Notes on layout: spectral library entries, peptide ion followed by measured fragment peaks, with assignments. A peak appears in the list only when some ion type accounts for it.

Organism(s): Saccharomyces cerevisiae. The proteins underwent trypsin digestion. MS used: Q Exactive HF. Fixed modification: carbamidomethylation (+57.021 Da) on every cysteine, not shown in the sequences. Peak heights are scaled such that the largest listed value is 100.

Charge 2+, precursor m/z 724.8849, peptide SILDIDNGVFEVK
120.081 | 17 imm(F)
129.102 | 5 y1-18
147.113 | 9 y1
173.128 | 100 a2
199.180 | 16 IL-28 internal
201.123 | 43 b2
227.175 | 11 IL internal
246.181 | 12 y2
249.123 | 4 FE-28 internal
271.140 | 4 NGV internal
277.118 | 14 FE internal
287.098 | 7 DNG internal
357.214 | 8 y3-18
376.185 | 6 VFE internal
386.166 | 5 DNGV internal
411.224 | 2 b4-18
429.234 | 6 b4
522.292 | 14 y4
678.381 | 4 y6
792.423 | 3 y7
907.451 | 9 y8
1020.532 | 2 y9
1135.558 | 4 y10
Probability correct: 99%

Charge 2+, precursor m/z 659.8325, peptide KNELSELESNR
102.055 | 21 imm(E)
175.119 | 95 y1
226.119 | 47 b2-17
355.160 | 21 b3-17
376.194 | 22 y3
505.236 | 19 y4
618.320 | 56 y5
747.364 | 32 y6
834.394 | 100 y7
947.480 | 77 y8
1076.516 | 38 y9
1190.562 | 51 y10
Probability correct: 99%